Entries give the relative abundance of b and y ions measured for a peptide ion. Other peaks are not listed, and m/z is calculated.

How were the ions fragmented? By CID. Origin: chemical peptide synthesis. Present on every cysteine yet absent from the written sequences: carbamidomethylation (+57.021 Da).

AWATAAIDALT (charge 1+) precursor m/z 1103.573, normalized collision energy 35
501.246	1	b5
572.283	4	b6
685.367	12	b7
800.394	12	b8
871.431	47	b9
984.515	100	b10

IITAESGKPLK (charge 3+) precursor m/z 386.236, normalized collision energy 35
227.175	9	b2
315.203	1	y6(2+)
415.243	1	y8(2+)
465.766	100	y9(2+)
522.308	6	y10(2+)

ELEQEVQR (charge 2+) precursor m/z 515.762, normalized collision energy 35
175.119	38	y1
243.134	8	b2
303.178	100	y2
330.177	13	y5(2+)
372.177	6	b3
394.698	24	y6(2+)
402.246	60	y3
451.241	3	y7(2+)
500.235	3	b4
531.289	73	y4
629.278	6	b5
659.347	52	y5
728.346	7	b6
788.390	33	y6
856.405	11	b7

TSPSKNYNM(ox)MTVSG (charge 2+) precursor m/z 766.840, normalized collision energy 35
262.140	1	y3
363.187	1	y4
373.172	2	b4
494.228	3	y5
501.267	2	b5
585.750	1	b10(2+)
615.310	2	b6
636.273	9	b11(2+)
641.263	4	y6
672.800	100	y12(2+)
685.808	20	b12(2+)
716.316	2	y13(2+)
729.324	16	b13(2+)
778.373	4	b7
892.416	2	b8
918.370	1	y8
1032.412	2	y9
1039.451	3	b9
1170.492	6	b10
1271.539	6	b11
1344.592	2	y12

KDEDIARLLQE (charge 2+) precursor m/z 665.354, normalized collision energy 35
276.119	2	y2
373.172	2	b3
389.203	2	y3
471.256	6	b8(2+)
488.199	7	b4
502.287	3	y4
527.798	6	b9(2+)
591.828	100	b10(2+)
601.283	7	b5
658.388	3	y5
729.425	9	y6
828.421	2	b7
842.509	9	y7
941.505	6	b8
957.536	4	y8
1054.589	20	b9
1086.579	6	y9
1182.648	22	b10
1201.606	11	y10